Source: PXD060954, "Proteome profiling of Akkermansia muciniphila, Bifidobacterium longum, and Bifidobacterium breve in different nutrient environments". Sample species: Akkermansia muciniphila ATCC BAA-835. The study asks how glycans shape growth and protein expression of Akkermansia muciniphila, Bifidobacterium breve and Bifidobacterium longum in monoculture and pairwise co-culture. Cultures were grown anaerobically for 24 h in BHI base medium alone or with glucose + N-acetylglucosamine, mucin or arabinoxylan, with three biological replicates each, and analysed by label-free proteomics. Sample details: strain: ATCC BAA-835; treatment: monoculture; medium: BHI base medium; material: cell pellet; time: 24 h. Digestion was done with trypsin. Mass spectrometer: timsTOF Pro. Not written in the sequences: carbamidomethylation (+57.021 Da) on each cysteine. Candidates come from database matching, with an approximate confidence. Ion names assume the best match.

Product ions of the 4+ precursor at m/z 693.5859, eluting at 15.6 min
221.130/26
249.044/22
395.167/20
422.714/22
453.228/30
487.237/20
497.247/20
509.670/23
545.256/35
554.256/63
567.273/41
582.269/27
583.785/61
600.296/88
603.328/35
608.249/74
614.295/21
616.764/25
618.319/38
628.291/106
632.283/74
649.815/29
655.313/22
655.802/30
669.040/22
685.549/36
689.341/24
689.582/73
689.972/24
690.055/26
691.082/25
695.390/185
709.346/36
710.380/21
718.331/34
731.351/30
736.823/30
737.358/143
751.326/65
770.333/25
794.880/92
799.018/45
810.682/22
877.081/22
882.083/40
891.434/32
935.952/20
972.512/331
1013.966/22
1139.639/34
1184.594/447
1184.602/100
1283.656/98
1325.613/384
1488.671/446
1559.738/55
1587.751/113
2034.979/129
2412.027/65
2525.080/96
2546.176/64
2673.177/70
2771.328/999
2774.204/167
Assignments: 618.319 -> y5, 972.512 -> y8, 1184.594 -> y10, 1283.656 -> y11, 2034.979 -> y18, 600.296 -> b6, 737.358 -> b7, 453.228 -> b9++, 554.256 -> b11++, 1325.613 -> b13, 1488.671 -> b14, 1587.751 -> b15, 545.256 -> b11-H2O++, 1559.738 -> a15, 689.341 -> precursor-NH3++++, 2771.328 -> precursor, 395.167 -> int(GEAH), 567.273 -> int(PDPEK)
Peptide matches: {"KVDGEAHPASDFAYVPDPEKPSTWK": "probable"}
Formula: C126H183N31O40
Theoretical neutral mass: 2770.3239 Da
Mass error: -3.4 ppm
Explained intensity: 62%
Organism: Akkermansia muciniphila
Precursor neutral mass: 2770.314 Da
Residues whose order the peaks leave open: K1-A6, P8-A9, S10-D11, F12-A13, P16-D17, P18-K20, P21-K25